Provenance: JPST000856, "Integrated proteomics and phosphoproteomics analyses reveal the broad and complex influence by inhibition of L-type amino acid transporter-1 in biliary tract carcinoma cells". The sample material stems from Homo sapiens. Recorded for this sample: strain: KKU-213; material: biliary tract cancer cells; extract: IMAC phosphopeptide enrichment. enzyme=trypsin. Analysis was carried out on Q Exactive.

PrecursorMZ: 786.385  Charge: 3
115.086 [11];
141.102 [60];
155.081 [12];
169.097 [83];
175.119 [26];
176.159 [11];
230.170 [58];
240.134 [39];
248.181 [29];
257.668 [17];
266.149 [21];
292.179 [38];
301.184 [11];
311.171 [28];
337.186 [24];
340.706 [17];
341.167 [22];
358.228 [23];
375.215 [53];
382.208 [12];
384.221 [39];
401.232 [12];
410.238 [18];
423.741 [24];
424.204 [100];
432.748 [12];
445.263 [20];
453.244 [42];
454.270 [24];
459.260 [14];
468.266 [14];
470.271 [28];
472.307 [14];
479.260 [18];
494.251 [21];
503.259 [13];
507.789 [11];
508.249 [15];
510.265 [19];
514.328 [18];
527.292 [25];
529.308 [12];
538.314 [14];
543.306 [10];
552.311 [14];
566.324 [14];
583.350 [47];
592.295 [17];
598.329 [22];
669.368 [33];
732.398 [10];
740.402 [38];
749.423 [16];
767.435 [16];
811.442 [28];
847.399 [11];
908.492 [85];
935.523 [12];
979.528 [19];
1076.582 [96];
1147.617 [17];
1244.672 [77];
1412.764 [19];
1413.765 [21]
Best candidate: (+229.16)-QRS(+79.97)PS(+79.97)PAPAPAPAAAAGPPTR (prob. 99%)
Chemical formula: C93[13C]4H160N29[15N]O34P2; Theoretical neutral mass: 2356.1293 Da; Explained intensity: 73%; Bond coverage: 16 of 20; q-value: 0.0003; From protein: Splicing factor, arginine/serine-rich 19 (SCAF1, Q9H7N4); Position in protein: 496-516; Protein's organism: Homo sapiens; Order not fixed by the main ion series: P4-S5, P6-A7, P18-T20
Assigned peaks: internal PA-CO at 141.102 | internal GP at 155.081 | internal PA at 169.097 | y1 at 175.119 | whole tag at 230.170 | internal APA at 240.134 | b2(2+) at 257.668 | internal PAP at 266.149 | b3-H3PO4(2+) at 292.179 | internal APAA at 311.171 | internal PAPA at 337.186 | b4-H3PO4(2+) at 340.706 | b3(2+) at 341.167 | b1 at 358.228 | internal PAAAA at 382.208 | b5-H3PO4(2+) at 424.204 | y4-NH3 at 453.244 | y4 at 470.271 | internal PAPAAA at 479.260 | b7-H3PO4(2+) at 508.249 | y5-NH3 at 510.265 | b2 at 514.328 | y5 at 527.292 | b3-H3PO4 at 583.350 | b9-H3PO4(2+) at 592.295 | y6 at 598.329 | y7 at 669.368 | y8 at 740.402 | y9 at 811.442 | b5-H3PO4 at 847.399 | y10 at 908.492 | y11 at 979.528 | y12 at 1076.582 | y13 at 1147.617 | y14 at 1244.672 | y16 at 1412.764 | y16 M+1 at 1413.765